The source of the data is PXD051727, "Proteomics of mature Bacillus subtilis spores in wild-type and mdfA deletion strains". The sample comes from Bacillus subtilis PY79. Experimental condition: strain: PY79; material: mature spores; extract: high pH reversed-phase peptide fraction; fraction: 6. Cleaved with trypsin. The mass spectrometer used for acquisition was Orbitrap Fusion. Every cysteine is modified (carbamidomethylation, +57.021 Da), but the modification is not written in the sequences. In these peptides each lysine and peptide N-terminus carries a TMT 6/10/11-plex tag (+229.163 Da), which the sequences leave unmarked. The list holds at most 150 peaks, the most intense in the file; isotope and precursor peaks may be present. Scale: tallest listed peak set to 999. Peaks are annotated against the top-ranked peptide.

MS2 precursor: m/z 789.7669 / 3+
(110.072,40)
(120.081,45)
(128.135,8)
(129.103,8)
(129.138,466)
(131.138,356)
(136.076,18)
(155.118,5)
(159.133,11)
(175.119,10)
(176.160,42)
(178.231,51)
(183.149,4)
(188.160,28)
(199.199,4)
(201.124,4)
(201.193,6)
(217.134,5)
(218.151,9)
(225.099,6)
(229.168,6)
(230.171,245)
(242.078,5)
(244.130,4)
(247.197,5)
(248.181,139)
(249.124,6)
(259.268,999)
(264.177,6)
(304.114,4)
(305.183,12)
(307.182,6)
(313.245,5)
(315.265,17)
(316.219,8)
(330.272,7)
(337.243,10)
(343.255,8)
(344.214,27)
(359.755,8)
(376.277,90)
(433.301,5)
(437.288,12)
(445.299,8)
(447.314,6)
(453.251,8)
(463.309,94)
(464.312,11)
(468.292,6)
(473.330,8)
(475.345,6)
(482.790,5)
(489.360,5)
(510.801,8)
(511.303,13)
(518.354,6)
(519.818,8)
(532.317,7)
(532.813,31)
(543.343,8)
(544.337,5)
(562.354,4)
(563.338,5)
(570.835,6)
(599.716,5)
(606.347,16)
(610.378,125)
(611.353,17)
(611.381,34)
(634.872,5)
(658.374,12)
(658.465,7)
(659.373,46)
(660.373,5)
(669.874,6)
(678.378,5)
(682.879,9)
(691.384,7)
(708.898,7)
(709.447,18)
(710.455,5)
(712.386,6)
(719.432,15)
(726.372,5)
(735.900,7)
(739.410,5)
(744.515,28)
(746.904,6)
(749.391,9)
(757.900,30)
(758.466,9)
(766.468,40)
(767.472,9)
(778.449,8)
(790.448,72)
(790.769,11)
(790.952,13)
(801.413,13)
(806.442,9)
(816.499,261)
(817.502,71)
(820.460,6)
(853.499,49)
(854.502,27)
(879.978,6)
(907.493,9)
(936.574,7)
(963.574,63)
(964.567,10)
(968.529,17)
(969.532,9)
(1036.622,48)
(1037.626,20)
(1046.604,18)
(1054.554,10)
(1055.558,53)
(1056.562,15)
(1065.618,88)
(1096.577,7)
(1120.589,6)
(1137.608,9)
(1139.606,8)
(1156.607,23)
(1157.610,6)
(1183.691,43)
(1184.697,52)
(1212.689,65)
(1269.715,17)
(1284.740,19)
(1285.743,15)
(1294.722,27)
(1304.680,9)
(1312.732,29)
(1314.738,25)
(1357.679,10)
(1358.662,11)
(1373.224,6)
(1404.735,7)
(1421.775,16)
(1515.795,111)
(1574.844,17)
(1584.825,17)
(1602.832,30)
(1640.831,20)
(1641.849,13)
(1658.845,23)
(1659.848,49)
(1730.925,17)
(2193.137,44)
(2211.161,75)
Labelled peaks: y(1) (376.277), y(2) (463.309), y(3) (610.378), y(4) (709.447), y(5) (766.468), y(6) (853.499), y(7) (968.529), y(8) (1055.558), y(9) (1156.607), y(11) (1404.735), b(1) (344.214), b(3) (816.499), b(4) (963.574), b(5)++ (532.813), b(6)++ (606.347), b(7) (1312.732), b(9)++ (757.900), b(10)++ (801.413), b(11) (1658.845), y(2)-H2O (445.299), b(5)-H2O (1046.604), b(7)-H2O (1294.722), b(8)-H2O++ (691.384), b(9)-NH3++ (749.391), b(11)-H2O (1640.831), a(1) (316.219), a(7) (1284.740), SGV internal (244.130), TSD internal (304.114), imm F (120.081), whole tag (230.171), tag reporter (128.135), tag reporter (129.138), tag reporter (131.138), y(2) iso1 (464.312), y(3) iso1 (611.381), y(4) iso1 (710.455), y(5) iso1 (767.472), b(3) iso1 (817.502), y(6) iso1 (854.502), y(7) iso1 (969.532), y(8) iso1 (1056.562), y(9) iso1 (1157.610), a(7) iso1 (1285.743)
Best hit: NKDFTFTSDSGVFSK 99%
Modified residues: only the fixed ones
Calculated mass: 2366.2727 Da
Precursor error: +2.6 ppm
Organism: Bacillus subtilis
Order not shown by the fragments: K2-D3